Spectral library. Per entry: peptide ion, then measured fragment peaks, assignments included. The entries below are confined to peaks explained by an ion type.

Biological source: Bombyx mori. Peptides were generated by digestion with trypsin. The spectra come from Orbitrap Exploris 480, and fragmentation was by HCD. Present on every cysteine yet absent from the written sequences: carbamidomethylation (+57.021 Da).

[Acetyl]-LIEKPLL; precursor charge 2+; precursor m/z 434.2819
1) 114.0915 / 12 = y1-H2O
2) 128.1073 / 999 = a1
3) 132.1022 / 46 = y1
4) 183.1496 / 103 = internal-PL-CO
5) 211.1445 / 187 = internal-PL
6) 215.1394 / 12 = internal-IE-CO
7) 240.1347 / 71 = internal-EK-H2O
8) 241.1916 / 210 = a2
9) 243.1343 / 17 = internal-IE
10) 245.1870 / 37 = y2
11) 251.1780 / 17 = b2-H2O
12) 258.1447 / 31 = internal-EK
13) 269.1866 / 31 = b2
14) 339.2424 / 15 = internal-KPL
15) 342.2395 / 371 = y3
16) 371.2294 / 29 = internal-IEK
17) 398.2289 / 10 = b3
18) 468.2828 / 39 = internal-IEKP
19) 470.3352 / 58 = y4
20) 581.3680 / 45 = y5-H2O
21) 599.3793 / 92 = y5
22) 712.4619 / 49 = y6
Estimated confidence: 0.90

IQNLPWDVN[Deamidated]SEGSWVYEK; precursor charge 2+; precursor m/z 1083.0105
1) 159.0916 / 51 = imm(W)
2) 200.1399 / 109 = internal-NL-CO
3) 225.1232 / 98 = b2-NH3
4) 228.1349 / 56 = internal-NL
5) 242.1505 / 772 = b2
6) 243.1093 / 137 = internal-QN
7) 256.1451 / 64 = internal-PW-CO
8) 258.1449 / 43 = y2-H2O
9) 276.1569 / 60 = y2
10) 284.1402 / 70 = internal-PW
11) 339.1665 / 115 = b3-NH3
12) 356.1939 / 999 = b3
13) 399.1671 / 176 = internal-PWD
14) 439.2198 / 167 = y3
15) 441.2849 / 123 = a4
16) 453.2450 / 48 = internal-QNLP
17) 469.2781 / 156 = b4
18) 498.2369 / 84 = internal-PWDV
19) 538.2838 / 74 = y4
20) 613.2599 / 61 = internal-PWDVN[Deamidated]
21) 700.2975 / 38 = internal-PWDVN[Deamidated]S
22) 724.3689 / 94 = y5
23) 848.8801 / 126 = y14++
24) 868.4239 / 136 = y7
25) 997.4655 / 69 = y8
26) 1199.5264 / 364 = y10
27) 1298.5901 / 173 = y11
28) 1413.6202 / 160 = y12
29) 1599.7058 / 91 = y13
30) 1678.7529 / 75 = y14-H2O
31) 1696.7620 / 769 = y14
32) 1923.8875 / 36 = y16
Estimated confidence: 0.95